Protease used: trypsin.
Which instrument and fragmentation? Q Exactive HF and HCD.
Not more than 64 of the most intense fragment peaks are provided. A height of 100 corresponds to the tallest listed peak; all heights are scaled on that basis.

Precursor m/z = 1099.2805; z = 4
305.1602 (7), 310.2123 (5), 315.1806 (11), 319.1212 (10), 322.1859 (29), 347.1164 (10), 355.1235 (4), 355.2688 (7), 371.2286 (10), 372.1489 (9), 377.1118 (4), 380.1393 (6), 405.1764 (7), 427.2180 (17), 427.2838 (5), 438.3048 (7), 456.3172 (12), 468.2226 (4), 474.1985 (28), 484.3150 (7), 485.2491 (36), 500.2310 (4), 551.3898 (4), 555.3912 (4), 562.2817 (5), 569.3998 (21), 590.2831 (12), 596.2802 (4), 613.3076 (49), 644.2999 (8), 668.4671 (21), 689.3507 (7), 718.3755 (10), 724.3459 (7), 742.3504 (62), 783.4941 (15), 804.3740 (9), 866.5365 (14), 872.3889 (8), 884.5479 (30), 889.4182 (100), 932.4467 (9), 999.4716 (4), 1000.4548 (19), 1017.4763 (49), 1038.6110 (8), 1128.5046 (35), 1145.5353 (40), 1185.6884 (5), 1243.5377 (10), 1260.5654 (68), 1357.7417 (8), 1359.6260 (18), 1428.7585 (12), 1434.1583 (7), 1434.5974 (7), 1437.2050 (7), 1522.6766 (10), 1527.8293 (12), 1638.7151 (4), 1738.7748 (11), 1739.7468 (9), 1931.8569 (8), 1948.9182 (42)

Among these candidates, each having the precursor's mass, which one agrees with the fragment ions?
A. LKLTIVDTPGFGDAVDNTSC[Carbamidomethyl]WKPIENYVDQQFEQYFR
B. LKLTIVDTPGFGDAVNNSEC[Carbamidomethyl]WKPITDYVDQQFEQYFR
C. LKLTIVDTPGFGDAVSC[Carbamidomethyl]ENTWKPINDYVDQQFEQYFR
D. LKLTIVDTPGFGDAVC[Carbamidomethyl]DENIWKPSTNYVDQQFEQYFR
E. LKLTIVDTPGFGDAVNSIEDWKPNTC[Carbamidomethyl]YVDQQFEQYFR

Candidate B. Matching the b and y ions to the spectrum gives 22 for A, 24 for B, 22 for C, 22 for D and 22 for E.

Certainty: 0.99
What each peak is: {"y2-NH3": 305.1602, "int. WK": 315.1806, "int. C[Carbamidomethyl]W-CO": 319.1212, "y2": 322.1859, "int. C[Carbamidomethyl]W": 347.1164, "b3": 355.2688, "int. DQQ": 372.1489, "int. SEC[Carbamidomethyl]": 377.1118, "int. QFE": 405.1764, "int. PITD": 427.2180, "b4-H2O": 438.3048, "b4": 456.3172, "y3-NH3": 468.2226, "int. PGFGD": 474.1985, "y3": 485.2491, "y7-H2O²⁺": 500.2310, "b5-H2O": 551.3898, "b5": 569.3998, "int. PITDY": 590.2831, "y4-NH3": 596.2802, "y4": 613.3076, "b6": 668.4671, "int. PITDYV": 689.3507, "y5-H2O": 724.3459, "y5": 742.3504, "b7": 783.4941, "b8-H2O": 866.5365, "y6-NH3": 872.3889, "b8": 884.5479, "y6": 889.4182, "y7-H2O": 999.4716, "y7-NH3": 1000.4548, "y7": 1017.4763, "b10": 1038.6110, "y8-NH3": 1128.5046, "y8": 1145.5353, "b11": 1185.6884, "y9-NH3": 1243.5377, "y9": 1260.5654, "b13": 1357.7417, "y10": 1359.6260, "b14": 1428.7585, "y22²⁺": 1434.1583, "y11": 1522.6766, "b15": 1527.8293, "y13": 1738.7748, "y15-NH3": 1931.8569, "y15": 1948.9182}